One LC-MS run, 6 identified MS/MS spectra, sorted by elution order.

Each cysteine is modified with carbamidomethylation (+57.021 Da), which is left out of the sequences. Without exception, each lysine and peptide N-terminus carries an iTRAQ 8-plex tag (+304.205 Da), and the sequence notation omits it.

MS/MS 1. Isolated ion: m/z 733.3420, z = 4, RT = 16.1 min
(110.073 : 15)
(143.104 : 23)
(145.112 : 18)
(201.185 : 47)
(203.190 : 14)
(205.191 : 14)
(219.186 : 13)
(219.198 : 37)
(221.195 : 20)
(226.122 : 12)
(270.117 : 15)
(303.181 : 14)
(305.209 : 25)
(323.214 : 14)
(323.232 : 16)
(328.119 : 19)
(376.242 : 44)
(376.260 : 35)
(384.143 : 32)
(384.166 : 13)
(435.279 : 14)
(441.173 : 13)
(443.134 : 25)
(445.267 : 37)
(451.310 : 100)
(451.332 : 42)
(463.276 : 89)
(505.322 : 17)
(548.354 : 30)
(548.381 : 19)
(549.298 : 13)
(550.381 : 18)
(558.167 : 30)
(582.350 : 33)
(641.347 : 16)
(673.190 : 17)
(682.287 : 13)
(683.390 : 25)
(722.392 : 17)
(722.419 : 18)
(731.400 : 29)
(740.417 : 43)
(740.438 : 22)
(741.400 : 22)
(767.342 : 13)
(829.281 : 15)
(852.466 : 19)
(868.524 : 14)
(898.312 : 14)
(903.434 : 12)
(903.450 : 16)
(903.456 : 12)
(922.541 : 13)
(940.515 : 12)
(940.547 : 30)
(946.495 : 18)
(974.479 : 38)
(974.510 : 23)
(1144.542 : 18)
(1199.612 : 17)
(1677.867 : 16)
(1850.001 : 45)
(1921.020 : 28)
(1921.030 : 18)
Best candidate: ASPGNDGATSPDDDDDGVSLGTMK (prob. 90%)
Protein: DUF7148 domain-containing protein (Ahy_A02g005641, A0A445E7F3)
Explained peaks: intact tag = 305.21; a2+ = 435.28; int(PGNDG) = 441.17; b2-H2O+ = 445.27; y1+ = 451.31; b2+ = 463.28; int(PDDDD) = 558.17; y2+ = 582.35; int(PDDDDD) = 673.19; y4-H2O+ = 722.42; b5+ = 731.40; y4+ = 740.44; b7+ = 903.45; y6-H2O+ = 922.54; y6+ = 940.55; b8+ = 974.48; b10-H2O+ = 1144.54

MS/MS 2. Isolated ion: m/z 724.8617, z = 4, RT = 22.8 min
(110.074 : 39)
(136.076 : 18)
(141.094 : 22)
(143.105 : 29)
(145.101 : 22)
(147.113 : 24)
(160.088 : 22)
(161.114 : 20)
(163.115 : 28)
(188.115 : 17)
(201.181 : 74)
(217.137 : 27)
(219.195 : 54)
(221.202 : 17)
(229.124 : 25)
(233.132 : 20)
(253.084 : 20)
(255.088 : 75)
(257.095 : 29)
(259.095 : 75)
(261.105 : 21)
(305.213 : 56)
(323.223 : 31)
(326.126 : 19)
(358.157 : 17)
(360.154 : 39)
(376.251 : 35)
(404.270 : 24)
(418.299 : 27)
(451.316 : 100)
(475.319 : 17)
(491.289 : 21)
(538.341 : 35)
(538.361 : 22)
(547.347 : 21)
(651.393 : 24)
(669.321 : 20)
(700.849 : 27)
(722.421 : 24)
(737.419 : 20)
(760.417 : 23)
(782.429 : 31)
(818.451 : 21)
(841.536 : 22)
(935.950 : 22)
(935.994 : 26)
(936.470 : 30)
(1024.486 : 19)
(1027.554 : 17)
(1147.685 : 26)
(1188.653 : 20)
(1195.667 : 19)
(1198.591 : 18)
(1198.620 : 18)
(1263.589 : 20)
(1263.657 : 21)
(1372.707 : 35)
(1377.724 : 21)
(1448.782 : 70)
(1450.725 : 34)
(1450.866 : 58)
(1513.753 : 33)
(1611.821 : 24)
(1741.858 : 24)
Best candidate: VAVDEETTNHIVEEPFDESK (prob. 90%)
Protein: Protein phosphatase (Ahy_A10g050801, A0A445BAG0)
Explained peaks: intact tag = 305.21; y1+ = 451.32; b2+ = 475.32; y2+ = 538.34; b10++ = 700.85; y4+ = 782.43; b5+ = 818.45; b14++ = 935.95; b9+ = 1263.66; b11+ = 1513.75; b13+ = 1741.86

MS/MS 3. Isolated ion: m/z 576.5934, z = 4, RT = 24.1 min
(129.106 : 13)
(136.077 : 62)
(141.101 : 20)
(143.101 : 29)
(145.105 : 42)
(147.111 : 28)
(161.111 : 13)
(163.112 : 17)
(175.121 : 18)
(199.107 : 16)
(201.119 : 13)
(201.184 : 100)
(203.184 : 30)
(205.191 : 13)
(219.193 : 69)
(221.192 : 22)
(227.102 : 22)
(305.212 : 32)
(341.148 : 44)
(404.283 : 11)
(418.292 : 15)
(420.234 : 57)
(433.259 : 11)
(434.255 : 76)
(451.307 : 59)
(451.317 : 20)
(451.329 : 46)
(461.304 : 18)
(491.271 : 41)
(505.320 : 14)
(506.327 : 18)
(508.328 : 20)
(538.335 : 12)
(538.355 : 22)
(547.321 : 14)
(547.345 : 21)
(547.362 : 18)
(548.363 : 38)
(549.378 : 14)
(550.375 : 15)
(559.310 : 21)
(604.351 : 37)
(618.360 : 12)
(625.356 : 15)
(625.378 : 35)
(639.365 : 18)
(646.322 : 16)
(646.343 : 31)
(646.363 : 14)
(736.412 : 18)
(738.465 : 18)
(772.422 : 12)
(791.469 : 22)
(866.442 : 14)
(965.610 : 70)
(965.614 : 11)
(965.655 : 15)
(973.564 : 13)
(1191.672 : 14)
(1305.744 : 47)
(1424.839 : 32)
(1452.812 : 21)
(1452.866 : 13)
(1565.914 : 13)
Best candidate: DLKPENFLLSSK (prob. 99%)
Explained peaks: intact tag = 305.21; b1+ = 420.23; y1+ = 451.32; a2+ = 505.32; y2+ = 538.36; y3+ = 625.38; y4+ = 738.47; b3+ = 965.61; b6+ = 1305.74; b7+ = 1452.81; b8+ = 1565.91

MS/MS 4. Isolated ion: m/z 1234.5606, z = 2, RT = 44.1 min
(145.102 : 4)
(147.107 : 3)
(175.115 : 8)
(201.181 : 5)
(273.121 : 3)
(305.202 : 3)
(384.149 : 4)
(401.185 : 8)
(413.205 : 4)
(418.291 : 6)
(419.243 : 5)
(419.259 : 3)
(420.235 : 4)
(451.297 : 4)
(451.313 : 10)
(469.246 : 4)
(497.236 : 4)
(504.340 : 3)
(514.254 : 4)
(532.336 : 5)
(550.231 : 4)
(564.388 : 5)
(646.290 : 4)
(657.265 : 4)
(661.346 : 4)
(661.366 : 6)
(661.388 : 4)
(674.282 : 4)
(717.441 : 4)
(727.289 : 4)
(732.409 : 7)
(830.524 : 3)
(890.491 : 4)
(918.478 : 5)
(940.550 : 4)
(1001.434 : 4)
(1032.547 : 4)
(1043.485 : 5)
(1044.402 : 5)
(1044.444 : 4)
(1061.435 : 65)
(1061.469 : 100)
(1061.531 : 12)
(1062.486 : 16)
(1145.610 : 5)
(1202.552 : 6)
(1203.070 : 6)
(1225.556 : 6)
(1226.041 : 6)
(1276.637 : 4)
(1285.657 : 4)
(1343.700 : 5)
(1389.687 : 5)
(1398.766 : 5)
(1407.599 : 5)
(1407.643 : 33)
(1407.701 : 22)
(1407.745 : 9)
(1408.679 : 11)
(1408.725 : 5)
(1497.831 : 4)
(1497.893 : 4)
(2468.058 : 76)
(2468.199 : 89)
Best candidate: NLEAWGGLM[Oxidation]DPGYNYYER (prob. 90%)
Explained peaks: b1+ = 419.26; a2+ = 504.34; b2+ = 532.34; b3+ = 661.39; b4+ = 732.41; b7+ = 1032.55; y8-NH3+ = 1044.44; y8+ = 1061.47; b8+ = 1145.61; parent-H2O++ = 1225.56; parent-NH3++ = 1226.04; b10-CH4SO+ = 1343.70; b10-H2O+ = 1389.69; b10+ = 1407.70

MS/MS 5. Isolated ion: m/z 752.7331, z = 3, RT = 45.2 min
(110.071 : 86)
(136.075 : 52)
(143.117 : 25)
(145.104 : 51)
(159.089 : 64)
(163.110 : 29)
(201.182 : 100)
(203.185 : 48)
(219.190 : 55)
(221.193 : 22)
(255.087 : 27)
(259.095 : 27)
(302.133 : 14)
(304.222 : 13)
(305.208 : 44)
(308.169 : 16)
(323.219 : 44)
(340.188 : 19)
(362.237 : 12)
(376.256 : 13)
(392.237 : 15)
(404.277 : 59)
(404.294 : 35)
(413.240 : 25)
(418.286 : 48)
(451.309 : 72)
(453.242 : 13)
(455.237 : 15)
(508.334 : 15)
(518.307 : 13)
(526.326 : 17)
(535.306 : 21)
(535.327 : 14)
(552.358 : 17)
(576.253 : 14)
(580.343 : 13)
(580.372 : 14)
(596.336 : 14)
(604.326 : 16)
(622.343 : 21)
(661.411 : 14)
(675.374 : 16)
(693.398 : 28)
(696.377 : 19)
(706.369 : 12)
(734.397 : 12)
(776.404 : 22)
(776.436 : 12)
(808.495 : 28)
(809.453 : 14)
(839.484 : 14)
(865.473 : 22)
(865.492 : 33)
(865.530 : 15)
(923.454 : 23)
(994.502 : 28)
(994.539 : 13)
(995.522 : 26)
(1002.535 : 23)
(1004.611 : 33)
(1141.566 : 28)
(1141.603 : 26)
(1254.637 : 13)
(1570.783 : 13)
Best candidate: VMSATEAFIHGLDEK (prob. 98%)
Protein: ATP citrate synthase (Ahy_A05g025243, A0A445D8E6)
Explained peaks: imm H = 110.07; int(ATE) = 302.13; int(IHG) = 308.17; b1+ = 404.28; int(FIHG) = 455.24; b2+ = 535.33; b3+ = 622.34; b4-H2O+ = 675.37; b4+ = 693.40; b10++ = 696.38; b5-H2O+ = 776.44; y5+ = 865.49; b7+ = 994.50; y6+ = 1002.54; b8+ = 1141.60

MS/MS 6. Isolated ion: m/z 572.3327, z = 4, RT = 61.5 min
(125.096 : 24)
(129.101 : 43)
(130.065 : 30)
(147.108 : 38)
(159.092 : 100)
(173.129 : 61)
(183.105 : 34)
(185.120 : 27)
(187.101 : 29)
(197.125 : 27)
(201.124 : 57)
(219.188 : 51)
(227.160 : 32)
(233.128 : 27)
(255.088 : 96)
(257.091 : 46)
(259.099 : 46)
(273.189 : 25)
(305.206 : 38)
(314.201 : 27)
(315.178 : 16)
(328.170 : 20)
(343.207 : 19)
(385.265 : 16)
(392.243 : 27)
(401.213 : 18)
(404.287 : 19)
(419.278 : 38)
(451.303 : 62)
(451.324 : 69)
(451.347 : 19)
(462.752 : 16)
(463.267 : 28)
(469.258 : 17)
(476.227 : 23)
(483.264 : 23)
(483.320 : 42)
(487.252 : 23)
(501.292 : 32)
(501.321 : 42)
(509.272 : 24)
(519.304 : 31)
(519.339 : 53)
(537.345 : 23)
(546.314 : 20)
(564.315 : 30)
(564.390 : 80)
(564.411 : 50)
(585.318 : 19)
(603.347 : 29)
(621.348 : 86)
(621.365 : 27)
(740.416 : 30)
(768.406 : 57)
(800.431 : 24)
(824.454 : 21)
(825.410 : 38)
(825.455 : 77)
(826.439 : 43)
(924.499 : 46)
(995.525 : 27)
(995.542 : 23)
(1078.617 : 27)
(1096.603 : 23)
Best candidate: SATGFGVATLVEWVLK (prob. 99%)
Explained peaks: imm W = 159.09; b1+ = 392.24; y1+ = 451.32; b3-H2O+ = 546.31; y2+ = 564.41; b4-H2O+ = 603.35; b4+ = 621.35; b5+ = 768.41; b6+ = 825.46; b7+ = 924.50; b8+ = 995.54; b9+ = 1096.60

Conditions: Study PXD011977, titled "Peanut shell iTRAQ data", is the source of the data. Source species: Arachis hypogaea. The sample: run type: fraction series; material: shell; extract: high-pH reversed-phase peptide fraction; itraq channels: mixed treatment conditions. Digestion was done with trypsin. Note that the instrument was TripleTOF 5600.